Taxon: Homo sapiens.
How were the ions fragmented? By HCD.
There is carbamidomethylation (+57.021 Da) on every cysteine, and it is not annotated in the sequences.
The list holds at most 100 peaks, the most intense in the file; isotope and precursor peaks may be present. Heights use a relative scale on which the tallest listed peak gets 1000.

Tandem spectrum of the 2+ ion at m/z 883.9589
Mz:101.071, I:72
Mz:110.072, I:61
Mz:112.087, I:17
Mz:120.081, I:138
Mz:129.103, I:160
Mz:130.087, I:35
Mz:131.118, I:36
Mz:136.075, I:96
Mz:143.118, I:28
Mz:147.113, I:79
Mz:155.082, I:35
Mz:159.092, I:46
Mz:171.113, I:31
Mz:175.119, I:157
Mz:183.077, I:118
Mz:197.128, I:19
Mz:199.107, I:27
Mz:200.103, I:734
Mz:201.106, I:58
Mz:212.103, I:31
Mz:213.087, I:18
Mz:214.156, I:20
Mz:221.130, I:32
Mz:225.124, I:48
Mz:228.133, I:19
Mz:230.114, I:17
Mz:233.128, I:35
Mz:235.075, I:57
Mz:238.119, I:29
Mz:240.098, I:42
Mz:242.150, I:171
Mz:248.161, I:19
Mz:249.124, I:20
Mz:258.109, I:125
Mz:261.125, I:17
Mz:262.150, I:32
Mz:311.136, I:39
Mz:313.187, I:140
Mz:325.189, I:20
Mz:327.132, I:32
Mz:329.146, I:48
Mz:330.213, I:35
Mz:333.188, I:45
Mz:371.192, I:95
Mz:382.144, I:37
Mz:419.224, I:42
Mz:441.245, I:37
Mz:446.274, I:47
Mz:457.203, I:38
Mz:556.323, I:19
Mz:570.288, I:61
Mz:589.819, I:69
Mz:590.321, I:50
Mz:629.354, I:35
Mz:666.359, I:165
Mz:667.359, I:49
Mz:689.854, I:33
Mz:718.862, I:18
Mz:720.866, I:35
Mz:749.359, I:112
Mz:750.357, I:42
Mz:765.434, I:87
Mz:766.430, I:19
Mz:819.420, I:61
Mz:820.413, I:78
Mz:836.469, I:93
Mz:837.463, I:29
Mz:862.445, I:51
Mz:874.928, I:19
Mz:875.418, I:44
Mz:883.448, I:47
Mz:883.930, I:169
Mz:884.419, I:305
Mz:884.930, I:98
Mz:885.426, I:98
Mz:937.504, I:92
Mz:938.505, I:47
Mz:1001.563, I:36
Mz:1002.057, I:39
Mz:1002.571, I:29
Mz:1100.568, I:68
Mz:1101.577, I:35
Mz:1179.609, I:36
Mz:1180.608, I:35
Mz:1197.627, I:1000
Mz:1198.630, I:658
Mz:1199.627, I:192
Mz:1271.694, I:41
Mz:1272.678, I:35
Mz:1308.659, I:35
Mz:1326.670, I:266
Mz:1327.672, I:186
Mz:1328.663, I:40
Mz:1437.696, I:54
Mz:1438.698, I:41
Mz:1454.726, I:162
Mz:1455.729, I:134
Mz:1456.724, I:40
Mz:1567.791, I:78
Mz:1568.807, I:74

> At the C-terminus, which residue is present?
Arginine (R).

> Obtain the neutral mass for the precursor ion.
1765.903 Da, which is the difference m/z − 1.00728 multiplied by 2.

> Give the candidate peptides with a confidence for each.
  AQIQEPYTAVGYLASR (prob. 99%)

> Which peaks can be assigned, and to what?
| m/z | ion |
|---|---|
| 101.071 | Q immonium |
| 112.087 | R-NH3 immonium |
| 136.075 | Y immonium |
| 143.118 | int(AV-CO) |
| 171.113 | int(AV) |
| 175.119 | y1 |
| 183.077 | b2-NH3 |
| 200.103 | b2 |
| 201.106 | b2 M+1 |
| 214.156 | int(QI-CO) |
| 228.133 | int(AVG) |
| 230.114 | int(QE-CO) |
| 233.128 | int(PY-CO) |
| 240.098 | int(QE-H2O) |
| 242.150 | int(QI) |
| 258.109 | int(QE) |
| 261.125 | int(PY) |
| 262.150 | y2 |
| 313.187 | b3 |
| 333.188 | y3 |
| 371.192 | int(IQE) |
| 441.245 | b4 |
| 446.274 | y4 |
| 570.288 | b5 |
| 666.359 | y6 |
| 667.359 | y6 M+1 |
| 718.862 | y13-H2O++ |
| 765.434 | y7 |
| 766.430 | y7 M+1 |
| 836.469 | y8 |
| 937.504 | y9 |
| 938.505 | y9 M+1 |
| 1100.568 | y10 |
| 1101.577 | y10 M+1 |
| 1179.609 | y11-H2O |
| 1180.608 | y11-H2O M+1 |
| 1197.627 | y11 |
| 1198.630 | y11 M+1 |
| 1199.627 | y11 M+2 |
| 1308.659 | y12-H2O |
| 1326.670 | y12 |
| 1327.672 | y12 M+1 |
| 1437.696 | y13-NH3 |
| 1438.698 | y13-NH3 M+1 |
| 1454.726 | y13 |
| 1455.729 | y13 M+1 |
| 1456.724 | y13 M+2 |

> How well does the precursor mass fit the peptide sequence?
Error +1.9 ppm vs. calculated m/z 883.9572.

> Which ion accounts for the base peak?
m/z 1197.627 is y11: the last 11 residues (PYTAVGYLASR), charge 1+.